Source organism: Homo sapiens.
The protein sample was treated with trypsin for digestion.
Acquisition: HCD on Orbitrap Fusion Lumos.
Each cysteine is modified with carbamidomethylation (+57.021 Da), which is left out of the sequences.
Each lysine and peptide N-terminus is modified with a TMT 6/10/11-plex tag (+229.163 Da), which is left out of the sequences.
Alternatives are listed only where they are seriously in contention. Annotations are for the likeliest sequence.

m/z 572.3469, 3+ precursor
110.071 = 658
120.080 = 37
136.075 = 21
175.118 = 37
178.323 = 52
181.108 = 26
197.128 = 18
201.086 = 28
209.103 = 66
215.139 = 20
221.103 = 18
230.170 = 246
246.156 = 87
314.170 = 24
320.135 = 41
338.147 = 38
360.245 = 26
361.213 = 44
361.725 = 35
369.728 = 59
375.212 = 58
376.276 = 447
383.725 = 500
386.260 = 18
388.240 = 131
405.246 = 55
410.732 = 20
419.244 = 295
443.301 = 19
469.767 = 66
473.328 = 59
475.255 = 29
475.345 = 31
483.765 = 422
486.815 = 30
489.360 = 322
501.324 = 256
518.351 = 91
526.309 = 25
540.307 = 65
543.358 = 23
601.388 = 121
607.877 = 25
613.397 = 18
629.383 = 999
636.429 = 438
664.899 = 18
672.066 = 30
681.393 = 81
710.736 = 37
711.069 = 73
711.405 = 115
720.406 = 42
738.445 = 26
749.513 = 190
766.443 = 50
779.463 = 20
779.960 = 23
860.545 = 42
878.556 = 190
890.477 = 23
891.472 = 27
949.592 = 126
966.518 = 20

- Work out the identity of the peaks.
  376.276  y1
489.360  y2
636.429  y3
749.513  y4
878.556  y5
949.592  y6
388.240  b2
501.324  b3
629.383  b4
766.443  b5
383.725  b5 2+
419.244  b6 2+
966.518  b7
483.765  b7 2+
540.307  b8 2+
860.545  y5-H2O
375.212  b5-NH3 2+
410.732  b6-NH3 2+
475.255  b7-NH3 2+
360.245  a2
473.328  a3
601.388  a4
738.445  a5
181.108  internal-HA-CO
197.128  internal-TL-H2O
201.086  internal-AE
209.103  internal-HA
215.139  internal-TL
314.170  internal-AEI
320.135  internal-HAE-H2O
338.147  internal-HAE
110.071  Imm-H
120.080  Imm-F
230.170  whole tag

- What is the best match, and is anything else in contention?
  GTLQHAEIFLK, 99%

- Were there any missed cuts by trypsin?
  No site was missed.

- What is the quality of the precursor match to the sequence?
  Compared with the calculated m/z (572.3467), the error amounts to +0.3 ppm.

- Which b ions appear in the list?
  b2, b3, b4, b5, b6, b7 and b8.